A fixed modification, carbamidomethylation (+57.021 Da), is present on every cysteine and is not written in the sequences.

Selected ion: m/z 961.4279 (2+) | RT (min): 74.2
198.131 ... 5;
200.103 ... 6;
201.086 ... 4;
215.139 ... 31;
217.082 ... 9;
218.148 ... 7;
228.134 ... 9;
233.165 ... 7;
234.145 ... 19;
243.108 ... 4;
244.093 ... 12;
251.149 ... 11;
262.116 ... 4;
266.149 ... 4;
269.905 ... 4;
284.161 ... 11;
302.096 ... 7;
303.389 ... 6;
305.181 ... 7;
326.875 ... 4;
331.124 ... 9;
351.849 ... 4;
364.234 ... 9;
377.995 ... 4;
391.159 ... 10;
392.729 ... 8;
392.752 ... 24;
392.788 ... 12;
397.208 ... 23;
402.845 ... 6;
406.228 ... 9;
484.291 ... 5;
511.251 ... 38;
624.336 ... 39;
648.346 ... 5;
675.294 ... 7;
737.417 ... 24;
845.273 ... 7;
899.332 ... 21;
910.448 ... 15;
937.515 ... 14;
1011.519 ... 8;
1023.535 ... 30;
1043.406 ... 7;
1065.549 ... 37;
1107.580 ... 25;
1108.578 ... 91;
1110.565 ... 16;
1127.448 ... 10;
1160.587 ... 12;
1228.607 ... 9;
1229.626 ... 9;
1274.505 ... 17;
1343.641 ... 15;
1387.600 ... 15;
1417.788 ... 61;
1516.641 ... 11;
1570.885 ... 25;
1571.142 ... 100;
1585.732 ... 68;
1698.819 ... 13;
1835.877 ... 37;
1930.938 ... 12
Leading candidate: [Gln->pyro-Glu]-QYADDWHLDFIETSAK
Match probability: 90%
Molecular formula: C88H120N20O29 | Precursor error: -6.1 ppm | Share of listed intensity explained: 15% | Bonds covered: 9 of 15 | From protein: Putative ral (A0A3Q0KGP3) | Species: Schistosoma mansoni | Measured neutral mass: 1920.841 Da
Peak labels:
  1023.535 y9
  899.332 b7
  1274.505 b10
  910.448 y8
  1387.600 b11
  1160.587 y10
  1516.641 b12
  1127.448 b9
  406.228 y4
  305.181 y3
  218.148 y2
  648.346 y6
Another precursor seems to contribute: LTSENFELLHINQDYEAQILNYSK [z=3] - b2 215.139, y2 234.145, y3 397.208, y4 511.251, y5 624.336, y6 737.417, y9 1065.549, y11 1343.641, y14 1698.819, y15 1835.877

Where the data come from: Origin (species): Schistosoma mansoni. Digestion enzyme: trypsin. Mass spectrometer: Q Exactive HF.